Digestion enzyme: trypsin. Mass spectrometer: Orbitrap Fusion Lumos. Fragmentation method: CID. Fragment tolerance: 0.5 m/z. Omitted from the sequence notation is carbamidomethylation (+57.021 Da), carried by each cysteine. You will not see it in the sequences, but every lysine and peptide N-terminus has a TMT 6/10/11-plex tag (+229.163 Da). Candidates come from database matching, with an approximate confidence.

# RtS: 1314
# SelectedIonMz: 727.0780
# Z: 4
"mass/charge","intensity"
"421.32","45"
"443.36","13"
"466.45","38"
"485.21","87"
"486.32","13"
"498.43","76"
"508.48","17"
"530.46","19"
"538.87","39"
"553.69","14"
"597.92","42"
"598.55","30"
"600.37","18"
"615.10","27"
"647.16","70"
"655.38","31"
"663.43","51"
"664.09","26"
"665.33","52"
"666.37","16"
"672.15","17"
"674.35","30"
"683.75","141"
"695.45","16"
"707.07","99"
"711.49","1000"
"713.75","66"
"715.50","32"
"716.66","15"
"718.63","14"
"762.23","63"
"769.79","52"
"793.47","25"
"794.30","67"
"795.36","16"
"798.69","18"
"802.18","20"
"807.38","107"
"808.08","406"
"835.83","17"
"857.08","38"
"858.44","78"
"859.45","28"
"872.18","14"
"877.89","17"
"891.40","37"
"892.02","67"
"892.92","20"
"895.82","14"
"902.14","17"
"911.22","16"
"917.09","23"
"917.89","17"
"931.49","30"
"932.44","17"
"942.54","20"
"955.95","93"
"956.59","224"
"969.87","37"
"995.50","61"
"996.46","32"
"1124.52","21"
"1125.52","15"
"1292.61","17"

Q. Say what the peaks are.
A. 485.21 y3 +M(ox)YR; 858.44 y6 +EED; 995.50 y7 +H; 498.43 y7^2; 1124.52 y8 +E; 715.50 b6; 597.92 b10^2; 663.43 b11^2 +M; 807.38 b13^2 +QC; 955.95 b16^2 +PAE; 683.75 b17^3 +H; 711.49 y5-H2O; 486.32 y3 M+1; 716.66 b6 M+1; 859.45 y6 M+1; 996.46 y7 M+1; 1125.52 y8 M+1

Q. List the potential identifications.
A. AAASGQPRPEMQCPAEHEEDM(ox)YR
Probability correct: 0.99

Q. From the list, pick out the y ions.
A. y3, y6, y7 and y8.

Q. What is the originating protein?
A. Ubiquitin thioesterase otulin (OTULIN, Q96BN8), residues 35 to 57.

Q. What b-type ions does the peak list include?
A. b6, b10, b11, b13, b16 and b17.

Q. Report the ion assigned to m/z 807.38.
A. It is b13^2 at m/z 807.38: the first 13 residues (AAASGQPRPEMQC), charge 2+.